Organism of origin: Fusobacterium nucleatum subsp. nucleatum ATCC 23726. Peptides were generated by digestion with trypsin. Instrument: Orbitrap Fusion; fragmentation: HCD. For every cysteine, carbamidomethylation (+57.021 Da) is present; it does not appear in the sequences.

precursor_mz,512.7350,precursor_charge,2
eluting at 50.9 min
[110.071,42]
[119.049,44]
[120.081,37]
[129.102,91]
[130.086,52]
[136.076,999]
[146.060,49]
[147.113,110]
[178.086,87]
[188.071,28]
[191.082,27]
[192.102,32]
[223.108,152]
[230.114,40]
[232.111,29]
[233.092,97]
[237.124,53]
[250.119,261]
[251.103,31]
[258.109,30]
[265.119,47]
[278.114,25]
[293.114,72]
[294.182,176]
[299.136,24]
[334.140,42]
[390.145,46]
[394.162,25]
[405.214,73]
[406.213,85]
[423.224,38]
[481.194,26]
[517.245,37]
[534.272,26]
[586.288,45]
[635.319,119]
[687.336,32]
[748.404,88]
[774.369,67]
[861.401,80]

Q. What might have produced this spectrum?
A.
1) YSSTYEFK	99%

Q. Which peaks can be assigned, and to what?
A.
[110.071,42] ?
[119.049,44] ?
[120.081,37] F immonium
[129.102,91] y1-H2O+
[130.086,52] y1-NH3+
[136.076,999] Y immonium
[146.060,49] ?
[147.113,110] y1+
[178.086,87] ?
[188.071,28] ?
[191.082,27] ?
[192.102,32] ?
[223.108,152] a2+
[230.114,40] ?
[232.111,29] ?
[233.092,97] b2-H2O+
[237.124,53] int. TY-CO
[250.119,261] ?
[251.103,31] b2+
[258.109,30] ?
[265.119,47] int. TY
[278.114,25] ?
[293.114,72] int. YE
[294.182,176] y2+
[299.136,24] ?
[334.140,42] ?
[390.145,46] ?
[394.162,25] int. TYE
[405.214,73] y3-H2O+
[406.213,85] ?
[423.224,38] y3+
[481.194,26] int. STYE
[517.245,37] ?
[534.272,26] ?
[586.288,45] y4+
[635.319,119] ?
[687.336,32] y5+
[748.404,88] ?
[774.369,67] y6+
[861.401,80] y7+
Probably co-isolated: NYLTQCVK (2+), giving 278.114 -> b2+, 406.213 -> y3+, 534.272 -> y4+, 635.319 -> y5+, 748.404 -> y6+